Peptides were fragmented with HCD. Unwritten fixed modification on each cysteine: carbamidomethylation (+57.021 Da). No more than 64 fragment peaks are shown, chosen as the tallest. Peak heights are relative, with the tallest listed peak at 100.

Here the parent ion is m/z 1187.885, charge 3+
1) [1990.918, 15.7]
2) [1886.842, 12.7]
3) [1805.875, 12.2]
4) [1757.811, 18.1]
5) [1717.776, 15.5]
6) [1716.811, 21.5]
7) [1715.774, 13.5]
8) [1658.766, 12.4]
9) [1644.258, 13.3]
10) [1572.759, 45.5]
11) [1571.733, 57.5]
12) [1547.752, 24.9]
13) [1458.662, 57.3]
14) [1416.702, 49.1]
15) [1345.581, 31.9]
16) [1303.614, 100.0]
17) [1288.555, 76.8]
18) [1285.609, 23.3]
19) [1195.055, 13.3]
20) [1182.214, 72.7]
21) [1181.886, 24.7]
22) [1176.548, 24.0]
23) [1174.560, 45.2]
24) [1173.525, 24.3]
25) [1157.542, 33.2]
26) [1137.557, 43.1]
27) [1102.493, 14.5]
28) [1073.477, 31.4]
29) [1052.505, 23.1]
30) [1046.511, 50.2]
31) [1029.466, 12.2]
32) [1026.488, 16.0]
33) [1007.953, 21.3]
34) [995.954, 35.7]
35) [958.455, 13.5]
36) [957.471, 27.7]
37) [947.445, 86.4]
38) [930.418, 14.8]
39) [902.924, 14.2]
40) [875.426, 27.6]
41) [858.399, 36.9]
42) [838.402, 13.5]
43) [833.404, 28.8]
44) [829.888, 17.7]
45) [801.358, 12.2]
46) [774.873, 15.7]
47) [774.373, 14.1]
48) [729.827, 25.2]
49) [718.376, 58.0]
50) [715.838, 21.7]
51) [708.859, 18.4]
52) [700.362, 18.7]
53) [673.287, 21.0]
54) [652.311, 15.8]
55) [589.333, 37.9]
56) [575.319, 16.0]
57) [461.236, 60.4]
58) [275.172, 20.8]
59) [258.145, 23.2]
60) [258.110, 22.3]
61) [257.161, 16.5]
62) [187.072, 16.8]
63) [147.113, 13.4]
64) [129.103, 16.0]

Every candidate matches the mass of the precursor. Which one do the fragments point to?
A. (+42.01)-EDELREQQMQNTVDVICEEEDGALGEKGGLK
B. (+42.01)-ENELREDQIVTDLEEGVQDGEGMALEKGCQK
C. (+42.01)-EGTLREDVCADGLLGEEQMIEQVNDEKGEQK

C ((+42.01)-EGTLREDVCADGLLGEEQMIEQVNDEKGEQK). Ion types: b and y; matched: 2 for A, 3 for B and 35 for C.

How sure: near certain
Ion assignments: 1303.614 [y11], 947.445 [y8], 1288.555 [b11], 1182.214 [prec-NH3³⁺], 461.236 [y4], 718.376 [y6], 1571.733 [b14], 1458.662 [b13], 1046.511 [y9], 1416.702 [y12], 1174.560 [y10], 1137.557 [y20²⁺], 589.333 [y5], 995.954 [y17²⁺], 1157.542 [y10-NH3], 1345.581 [b12], 1073.477 [b19²⁺], 833.404 [y7], 729.827 [b13²⁺], 1547.752 [y13], 1181.886 [prec-H2O³⁺], 1173.525 [b10], 1285.609 [y11-H2O], 258.145 [y2-NH3], 1052.505 [y18²⁺], 258.110 [internal EQ], 1007.953 [b18²⁺], 673.287 [b12²⁺], 275.172 [y2], 700.362 [y6-H2O], 708.859 [y12²⁺], 1757.811 [b16], 829.888 [y14-NH3²⁺], 187.072 [internal AD], 257.161 [y2-H2O], 129.103 [y1-H2O], 652.311 [y11²⁺], 774.873 [y13²⁺ iso1], 1990.918 [y17], 930.418 [y8-NH3], 1102.493 [b9], 902.924 [y15²⁺], 774.373 [y13²⁺], 838.402 [y14²⁺], 958.455 [y16-H2O²⁺], 147.113 [y1], 1195.055 [y21²⁺], 1644.258 [b29²⁺], 1886.842 [b17], 1658.766 [y14-NH3]